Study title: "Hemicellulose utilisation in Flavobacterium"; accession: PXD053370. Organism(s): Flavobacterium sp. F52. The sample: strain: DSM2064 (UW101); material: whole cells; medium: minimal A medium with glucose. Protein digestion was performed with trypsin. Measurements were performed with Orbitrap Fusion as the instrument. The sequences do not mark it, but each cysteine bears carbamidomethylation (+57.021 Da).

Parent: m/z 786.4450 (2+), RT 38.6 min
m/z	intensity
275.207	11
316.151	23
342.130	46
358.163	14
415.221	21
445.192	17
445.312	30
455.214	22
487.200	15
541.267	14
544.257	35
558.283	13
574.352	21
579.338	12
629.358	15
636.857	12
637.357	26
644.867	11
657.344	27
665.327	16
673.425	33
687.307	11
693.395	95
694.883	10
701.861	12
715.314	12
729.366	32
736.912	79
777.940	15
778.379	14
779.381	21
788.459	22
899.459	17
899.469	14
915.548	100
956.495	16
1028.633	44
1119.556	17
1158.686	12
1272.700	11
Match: VSLDELELVEAVKK
P(correct): 99%
Elemental formula: C70H122N16O24
Precursor mass error: -4.0 ppm
Matched intensity: 64%
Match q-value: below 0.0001
Neutral mass: 1570.875 Da
Order not fixed by the main ion series: E7-L8, A11-V12
Assigned peaks: {"275.207": "y2", "316.151": "internal SLD", "358.163": "internal LDE", "415.221": "b4", "445.192": "internal SLDE", "445.312": "y4", "487.200": "internal DELE", "544.257": "b5", "574.352": "y5", "579.338": "y10++", "636.857": "y11++", "657.344": "b6", "673.425": "y6", "693.395": "y12++", "736.912": "y13++", "777.940": "precursor-NH3++", "899.469": "b8", "915.548": "y8", "1028.633": "y9", "1272.700": "y11"}